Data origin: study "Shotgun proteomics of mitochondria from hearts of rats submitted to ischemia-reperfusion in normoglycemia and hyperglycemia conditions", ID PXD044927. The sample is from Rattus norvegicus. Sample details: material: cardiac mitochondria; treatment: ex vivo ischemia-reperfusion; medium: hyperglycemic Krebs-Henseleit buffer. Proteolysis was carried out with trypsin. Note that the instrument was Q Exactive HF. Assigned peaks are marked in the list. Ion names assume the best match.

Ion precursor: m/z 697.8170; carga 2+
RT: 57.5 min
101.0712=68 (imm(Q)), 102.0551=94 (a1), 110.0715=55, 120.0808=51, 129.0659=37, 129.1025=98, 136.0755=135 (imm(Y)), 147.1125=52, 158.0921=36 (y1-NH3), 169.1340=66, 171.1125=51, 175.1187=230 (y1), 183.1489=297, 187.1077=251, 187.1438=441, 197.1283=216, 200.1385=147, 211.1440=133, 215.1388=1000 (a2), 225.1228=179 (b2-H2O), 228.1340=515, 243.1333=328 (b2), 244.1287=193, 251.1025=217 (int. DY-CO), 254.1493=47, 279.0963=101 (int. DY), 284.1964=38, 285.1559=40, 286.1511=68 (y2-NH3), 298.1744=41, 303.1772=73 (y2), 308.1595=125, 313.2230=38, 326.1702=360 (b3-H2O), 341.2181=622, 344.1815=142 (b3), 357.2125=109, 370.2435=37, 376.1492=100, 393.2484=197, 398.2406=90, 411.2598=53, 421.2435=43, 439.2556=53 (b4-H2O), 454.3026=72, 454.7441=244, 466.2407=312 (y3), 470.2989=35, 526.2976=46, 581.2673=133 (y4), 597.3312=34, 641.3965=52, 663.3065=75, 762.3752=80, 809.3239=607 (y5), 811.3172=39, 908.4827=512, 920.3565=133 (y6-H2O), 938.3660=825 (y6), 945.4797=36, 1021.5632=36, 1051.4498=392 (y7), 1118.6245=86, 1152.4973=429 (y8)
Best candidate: ELTLEC[Nethylmaleimide]DYQR
Confidence: almost certain, 99%
Runners-up: none found
Calculated monoisotopic mass: 1393.6184 Da | Error: +0.8 ppm | Share of listed intensity explained: 52% | Bond coverage: 8 of 9 | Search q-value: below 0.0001 | Taxon: Rattus norvegicus